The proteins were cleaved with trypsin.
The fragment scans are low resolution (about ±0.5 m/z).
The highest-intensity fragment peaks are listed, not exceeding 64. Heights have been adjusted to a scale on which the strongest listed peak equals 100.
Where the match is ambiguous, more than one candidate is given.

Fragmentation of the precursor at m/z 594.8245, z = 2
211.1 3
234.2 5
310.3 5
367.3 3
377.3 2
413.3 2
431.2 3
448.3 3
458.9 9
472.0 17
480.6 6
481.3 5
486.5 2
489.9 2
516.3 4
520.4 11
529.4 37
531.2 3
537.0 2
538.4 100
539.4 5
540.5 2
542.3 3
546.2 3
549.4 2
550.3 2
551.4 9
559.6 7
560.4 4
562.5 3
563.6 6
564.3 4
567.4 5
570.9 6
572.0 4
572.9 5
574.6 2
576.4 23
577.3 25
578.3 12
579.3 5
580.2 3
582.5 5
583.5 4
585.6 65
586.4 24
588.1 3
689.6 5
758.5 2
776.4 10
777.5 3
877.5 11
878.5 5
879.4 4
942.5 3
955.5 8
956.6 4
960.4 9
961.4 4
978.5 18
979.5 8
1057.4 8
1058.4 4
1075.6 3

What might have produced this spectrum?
{"IPTTSINVESK": "99%"}

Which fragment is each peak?
b2 (211.1); y2 (234.2); b4 (413.3); y10-H2O^2 (529.4); y10^2 (538.4); y5 (576.4); p-H2O^2 (585.6); y7 (776.4); y7+i (777.5); y8 (877.5); y8+i (878.5); b9 (955.5); b9+i (956.6); y9-H2O (960.4); y9-H2O+i (961.4); y9 (978.5); y9+i (979.5); y10 (1075.6)

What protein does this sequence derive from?
Phospholipid/glycerol acyltransferase domain-containing protein (A0A8W8MJH5), residues 675 to 685.